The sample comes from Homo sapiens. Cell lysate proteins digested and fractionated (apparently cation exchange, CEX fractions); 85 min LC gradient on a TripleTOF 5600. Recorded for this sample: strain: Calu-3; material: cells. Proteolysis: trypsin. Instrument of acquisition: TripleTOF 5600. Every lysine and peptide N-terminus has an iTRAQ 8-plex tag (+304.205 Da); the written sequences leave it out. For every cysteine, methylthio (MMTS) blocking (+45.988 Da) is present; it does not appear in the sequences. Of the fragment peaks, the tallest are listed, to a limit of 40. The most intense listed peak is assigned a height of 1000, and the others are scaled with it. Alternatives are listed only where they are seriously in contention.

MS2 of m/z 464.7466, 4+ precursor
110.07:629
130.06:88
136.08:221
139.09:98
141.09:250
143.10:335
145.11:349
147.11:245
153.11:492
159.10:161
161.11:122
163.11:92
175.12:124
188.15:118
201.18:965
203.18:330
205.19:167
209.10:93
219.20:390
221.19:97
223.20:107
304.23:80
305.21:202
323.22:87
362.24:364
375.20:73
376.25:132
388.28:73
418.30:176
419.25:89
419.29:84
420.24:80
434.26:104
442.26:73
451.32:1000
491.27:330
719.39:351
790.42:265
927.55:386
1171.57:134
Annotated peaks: 110.07: immonium H, 305.21: tag ion, 362.24: b1, 451.32: y1, 491.27: b2, 719.39: b4, 790.42: b5, 1171.57: b8
Likeliest peptide: GEIDAHEDSFK (99%)
Elemental formula: C67[13C]14H126N20[15N]2O27
Calculated mass: 1854.9573 Da
Share of listed intensity explained: 34%
Backbone bonds with an ion: 6 of 10
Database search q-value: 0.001
Protein's organism: Homo sapiens
Precursor neutral mass: 1854.957 Da
Order taken from the database: I3-D4, H6-D8, S9-F10